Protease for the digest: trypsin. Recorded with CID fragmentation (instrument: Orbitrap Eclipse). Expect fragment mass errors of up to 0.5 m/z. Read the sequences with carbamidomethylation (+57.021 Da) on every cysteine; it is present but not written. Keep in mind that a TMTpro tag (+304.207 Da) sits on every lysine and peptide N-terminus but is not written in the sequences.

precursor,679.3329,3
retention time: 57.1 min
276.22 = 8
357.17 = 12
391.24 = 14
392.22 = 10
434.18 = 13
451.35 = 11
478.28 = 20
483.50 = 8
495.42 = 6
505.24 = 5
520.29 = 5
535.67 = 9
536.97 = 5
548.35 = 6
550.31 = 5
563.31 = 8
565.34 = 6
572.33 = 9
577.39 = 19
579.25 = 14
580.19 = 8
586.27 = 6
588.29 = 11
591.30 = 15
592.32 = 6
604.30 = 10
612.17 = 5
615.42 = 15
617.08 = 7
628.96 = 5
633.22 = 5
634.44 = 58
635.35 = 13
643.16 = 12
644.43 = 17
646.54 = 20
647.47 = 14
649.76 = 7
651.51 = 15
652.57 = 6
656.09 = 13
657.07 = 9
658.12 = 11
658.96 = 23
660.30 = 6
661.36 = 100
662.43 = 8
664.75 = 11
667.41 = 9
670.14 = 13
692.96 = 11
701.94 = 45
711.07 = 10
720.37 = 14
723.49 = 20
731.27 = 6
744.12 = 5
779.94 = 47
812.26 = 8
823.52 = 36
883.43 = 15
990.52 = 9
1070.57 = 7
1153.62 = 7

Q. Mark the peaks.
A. 634.44 = b3 | 779.94 = b11(2+) | 701.94 = y12(2+) | 823.52 = b12(2+) | 658.96 = b9(2+) | 723.49 = b10(2+) | 478.28 = y4 | 577.39 = b8(2+) | 644.43 = y11-H2O(2+) | 591.30 = y5 | 883.43 = y7 | 720.37 = y6 | 391.24 = y3 | 635.35 = b3 13C | 692.96 = y12-H2O(2+) | 990.52 = b7 | 572.33 = y9-H2O(2+) | 276.22 = y2 | 1153.62 = b8 | 592.32 = y5 13C | 505.24 = b2

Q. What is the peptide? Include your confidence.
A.
* SIEPGSDYYELSDTR, 0.99

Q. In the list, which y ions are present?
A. y2, y3, y4, y5, y6, y7 and y12.